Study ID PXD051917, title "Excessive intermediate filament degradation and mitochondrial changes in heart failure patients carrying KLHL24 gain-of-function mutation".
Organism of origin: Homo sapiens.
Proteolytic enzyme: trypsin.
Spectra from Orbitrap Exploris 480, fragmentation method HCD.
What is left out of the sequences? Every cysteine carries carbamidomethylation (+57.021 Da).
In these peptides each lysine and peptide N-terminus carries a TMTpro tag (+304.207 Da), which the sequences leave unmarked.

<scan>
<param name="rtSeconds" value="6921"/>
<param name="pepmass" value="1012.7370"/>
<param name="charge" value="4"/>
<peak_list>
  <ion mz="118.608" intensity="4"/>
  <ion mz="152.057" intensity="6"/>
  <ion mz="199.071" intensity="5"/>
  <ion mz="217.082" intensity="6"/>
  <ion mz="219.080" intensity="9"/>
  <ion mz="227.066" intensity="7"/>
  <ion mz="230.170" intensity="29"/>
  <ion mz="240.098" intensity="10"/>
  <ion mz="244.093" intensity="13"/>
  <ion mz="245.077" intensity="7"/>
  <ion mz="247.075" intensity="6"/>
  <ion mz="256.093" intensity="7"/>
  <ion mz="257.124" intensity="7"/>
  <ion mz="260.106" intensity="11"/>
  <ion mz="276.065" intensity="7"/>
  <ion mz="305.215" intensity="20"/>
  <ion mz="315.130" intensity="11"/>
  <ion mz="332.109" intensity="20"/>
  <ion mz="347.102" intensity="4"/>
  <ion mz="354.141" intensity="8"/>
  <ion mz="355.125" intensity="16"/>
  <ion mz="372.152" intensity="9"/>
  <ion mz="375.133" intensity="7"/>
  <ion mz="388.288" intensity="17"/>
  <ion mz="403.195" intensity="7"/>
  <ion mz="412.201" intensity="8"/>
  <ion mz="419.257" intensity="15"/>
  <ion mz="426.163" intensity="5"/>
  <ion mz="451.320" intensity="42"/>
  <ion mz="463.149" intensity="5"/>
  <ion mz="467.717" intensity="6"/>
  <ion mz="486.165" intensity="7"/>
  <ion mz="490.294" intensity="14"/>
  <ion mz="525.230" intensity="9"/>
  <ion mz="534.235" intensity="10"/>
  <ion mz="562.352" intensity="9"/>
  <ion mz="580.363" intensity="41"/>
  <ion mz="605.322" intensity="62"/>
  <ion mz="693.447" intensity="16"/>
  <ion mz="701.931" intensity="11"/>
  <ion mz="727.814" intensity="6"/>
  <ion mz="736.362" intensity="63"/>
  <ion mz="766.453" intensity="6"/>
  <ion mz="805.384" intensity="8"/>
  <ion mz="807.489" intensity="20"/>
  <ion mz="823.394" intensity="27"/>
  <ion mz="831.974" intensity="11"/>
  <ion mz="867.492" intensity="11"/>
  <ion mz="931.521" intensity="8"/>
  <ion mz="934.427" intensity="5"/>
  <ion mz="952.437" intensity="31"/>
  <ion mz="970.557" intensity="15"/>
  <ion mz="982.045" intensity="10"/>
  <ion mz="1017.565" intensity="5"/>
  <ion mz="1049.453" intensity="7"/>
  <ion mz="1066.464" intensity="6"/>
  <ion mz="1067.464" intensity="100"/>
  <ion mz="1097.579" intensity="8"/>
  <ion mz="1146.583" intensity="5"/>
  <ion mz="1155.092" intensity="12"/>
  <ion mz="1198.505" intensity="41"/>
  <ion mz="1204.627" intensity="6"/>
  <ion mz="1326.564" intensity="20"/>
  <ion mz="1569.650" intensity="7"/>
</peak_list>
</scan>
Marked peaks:
* 451.320 = y1 +K
* 580.363 = y2 +E
* 693.447 = y3 +I
* 807.489 = y4 +N
* 970.557 = y5 +Y
* 701.931 = y6^2+ +K
* 766.453 = y7^2+ +E
* 831.974 = y8^2+ +M
* 867.492 = y9^2+ +A
* 931.521 = y10^2+ +Q
* 982.045 = y11^2+ +T
* 1017.565 = y12^2+ +A
* 1097.579 = y13^2+ +C
* 1155.092 = y14^2+ +D
* 1204.627 = y15^2+ +V
* 419.257 = b1 +N
* 490.294 = b2 +A
* 605.322 = b3 +D
* 736.362 = b4 +M
* 823.394 = b5 +S
* 952.437 = b6 +E
* 1067.464 = b7 +D
* 1198.505 = b8 +M
* 1326.564 = b9 +Q
* 1569.650 = b11 +QD
* 562.352 = y2-H2O
* 1146.583 = y14-NH3^2+
* 805.384 = b5-H2O
* 934.427 = b6-H2O
* 1049.453 = b7-H2O
* 199.071 = SE-H2O internal
* 217.082 = SE internal
* 219.080 = MS internal
* 227.066 = ED-H2O internal
* 244.093 = QD internal
* 245.077 = ED internal
* 247.075 = DM internal
* 257.124 = QQ internal
* 260.106 = MQ internal
* 276.065 = DC internal
* 315.130 = QDA internal
* 332.109 = SED internal
* 347.102 = DCA internal
* 372.152 = QQD internal
* 375.133 = DMQ internal
* 463.149 = DMSE internal
* 305.215 = whole tag
ID: NADMSEDMQQDAVDCATQAMEKYNIEK (99%)
PTMs: only the fixed ones
Monoisotopic mass: 4046.9151 Da
Mass error: +0.9 ppm
Share of listed intensity explained: 83%
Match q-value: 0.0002
From protein: Dynein light chain 2, cytoplasmic (DYNLL2, Q96FJ2)
Species: Homo sapiens
Order taken from the database: Q10-D11